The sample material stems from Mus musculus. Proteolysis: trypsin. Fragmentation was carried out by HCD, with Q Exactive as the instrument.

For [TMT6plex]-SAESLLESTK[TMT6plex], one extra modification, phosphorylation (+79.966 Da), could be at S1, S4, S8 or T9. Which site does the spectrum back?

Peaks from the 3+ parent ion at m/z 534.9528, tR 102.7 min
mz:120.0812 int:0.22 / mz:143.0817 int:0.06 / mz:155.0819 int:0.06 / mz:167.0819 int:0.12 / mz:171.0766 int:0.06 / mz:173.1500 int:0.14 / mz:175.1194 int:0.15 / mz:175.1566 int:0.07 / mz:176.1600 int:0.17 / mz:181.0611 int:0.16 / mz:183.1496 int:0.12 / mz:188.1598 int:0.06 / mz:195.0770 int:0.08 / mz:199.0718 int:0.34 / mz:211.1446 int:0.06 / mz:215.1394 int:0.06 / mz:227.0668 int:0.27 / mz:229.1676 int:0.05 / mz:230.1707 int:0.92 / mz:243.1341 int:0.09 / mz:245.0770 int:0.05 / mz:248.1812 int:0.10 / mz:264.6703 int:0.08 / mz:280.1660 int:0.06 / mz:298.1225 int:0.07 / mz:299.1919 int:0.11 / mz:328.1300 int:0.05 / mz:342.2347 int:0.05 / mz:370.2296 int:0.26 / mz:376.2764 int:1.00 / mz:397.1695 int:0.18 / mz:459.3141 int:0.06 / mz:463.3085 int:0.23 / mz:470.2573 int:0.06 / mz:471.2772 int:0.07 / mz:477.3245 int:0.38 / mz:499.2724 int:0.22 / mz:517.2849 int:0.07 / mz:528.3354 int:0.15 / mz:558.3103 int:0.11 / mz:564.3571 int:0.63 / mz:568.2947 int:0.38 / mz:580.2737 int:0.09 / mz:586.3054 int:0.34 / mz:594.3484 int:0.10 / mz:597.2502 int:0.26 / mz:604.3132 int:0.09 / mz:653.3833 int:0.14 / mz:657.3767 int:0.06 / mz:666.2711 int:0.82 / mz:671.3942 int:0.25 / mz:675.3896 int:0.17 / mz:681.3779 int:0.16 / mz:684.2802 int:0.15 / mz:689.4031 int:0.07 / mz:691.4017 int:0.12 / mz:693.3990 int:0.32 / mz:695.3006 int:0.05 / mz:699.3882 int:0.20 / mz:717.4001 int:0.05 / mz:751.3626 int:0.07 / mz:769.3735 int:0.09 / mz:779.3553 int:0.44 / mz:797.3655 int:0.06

S1 is the modified position, so the peptide reads [TMT6plex]-S[Phospho]AESLLESTK[TMT6plex]. Evidence: b1 at 397.1695 and b3 at 597.2502. Fits S1. Does not fit S4. Ion(s) y3 at 564.3571, b3 at 597.2502 and y4 at 693.3990: match for S1, no match for S8. Placement on S1 fits y2 at 477.3245, y3 at 564.3571 and y4 at 693.3990; placement on T9 does not.

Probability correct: 99%
Fragment matches: 215.1394 [internal LE-CO], 230.1707 [intact tag], 243.1341 [internal LE], 370.2296 [b2-H3PO4], 376.2764 [y1], 397.1695 [b1], 459.3141 [y2-H2O], 477.3245 [y2], 499.2724 [b3-H3PO4], 564.3571 [y3], 586.3054 [b4-H3PO4], 597.2502 [b3], 666.2711 [b4-H2O], 675.3896 [y4-H2O], 684.2802 [b4], 693.3990 [y4], 699.3882 [b5-H3PO4], 769.3735 [a5], 779.3553 [b5-H2O], 797.3655 [b5]